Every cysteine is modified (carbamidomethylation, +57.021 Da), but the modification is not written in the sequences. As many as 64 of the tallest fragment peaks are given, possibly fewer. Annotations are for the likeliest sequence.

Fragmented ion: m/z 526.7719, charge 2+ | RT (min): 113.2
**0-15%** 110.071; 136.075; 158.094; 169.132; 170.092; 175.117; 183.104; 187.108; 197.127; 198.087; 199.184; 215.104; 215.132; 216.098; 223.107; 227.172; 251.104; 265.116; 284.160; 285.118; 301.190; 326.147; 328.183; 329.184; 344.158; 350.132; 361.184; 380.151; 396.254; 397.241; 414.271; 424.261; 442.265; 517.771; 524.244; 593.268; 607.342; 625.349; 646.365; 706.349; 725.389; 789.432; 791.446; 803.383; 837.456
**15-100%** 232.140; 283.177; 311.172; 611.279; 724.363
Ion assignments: 175.117 = y1 | 232.140 = y2 | 361.184 = y3 | 524.244 = y4 | 611.279 = y5 | 724.363 = y6 | 837.456 = y7 | 216.098 = b3 | 329.184 = b4 | 442.265 = b5 | 158.094 = y1-NH3 | 344.158 = y3-NH3 | 593.268 = y5-H2O | 706.349 = y6-H2O | 198.087 = b3-H2O | 311.172 = b4-H2O | 424.261 = b5-H2O | 803.383 = b8-H2O | 414.271 = a5 | 517.771 = precursor-H2O++ | 223.107 = int SY-CO | 251.104 = int SY | 350.132 = int YEG | 136.075 = immonium Y
Putative peptide: GGTLISYEGR
ID confidence: secure, 99%
Mass error: -0.5 ppm
Cleavages seen: 7 of 9
Order not fixed by the main ion series: G1-T3

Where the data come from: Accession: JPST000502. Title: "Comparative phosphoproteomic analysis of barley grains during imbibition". The sample: organism: Hordeum vulgare; strain: Golden Promise; material: embryo; extract: phosphopeptide enrichment (HAMMOC, titania). Peptides were generated by digestion with trypsin. Recorded on TripleTOF 5600.